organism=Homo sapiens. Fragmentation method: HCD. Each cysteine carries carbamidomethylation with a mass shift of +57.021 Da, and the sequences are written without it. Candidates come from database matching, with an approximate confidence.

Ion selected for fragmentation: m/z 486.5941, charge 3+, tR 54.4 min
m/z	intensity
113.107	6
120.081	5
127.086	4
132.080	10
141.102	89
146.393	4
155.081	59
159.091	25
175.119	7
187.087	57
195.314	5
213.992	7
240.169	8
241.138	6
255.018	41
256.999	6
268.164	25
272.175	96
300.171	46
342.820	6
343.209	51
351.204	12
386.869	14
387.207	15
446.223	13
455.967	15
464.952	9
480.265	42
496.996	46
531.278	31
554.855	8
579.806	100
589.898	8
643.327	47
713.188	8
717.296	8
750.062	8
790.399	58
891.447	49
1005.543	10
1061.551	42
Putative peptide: LWPGLTFYHAPR
Reliability: secure, 99%
Calculated monoisotopic mass: 1456.7616 Da
Share of listed intensity explained: 63%
Bond coverage: 9 of 11
Neutral mass: 1456.760 Da
Order not fixed by the main ion series: L1-W2, G4-L5
Peak labels: 175.119 -> y_1+; 272.175 -> y_2+; 343.209 -> y_3+; 480.265 -> y_4+; 643.327 -> y_5+; 790.399 -> y_6+; 891.447 -> y_7+; 446.223 -> y_7++; 1061.551 -> y_9+; 531.278 -> y_9++; 579.806 -> y_10++; 300.171 -> b_2+; 127.086 -> PG-CO internal; 155.081 -> PG internal; 268.164 -> PGL internal; 120.081 -> immonium F; 159.091 -> immonium W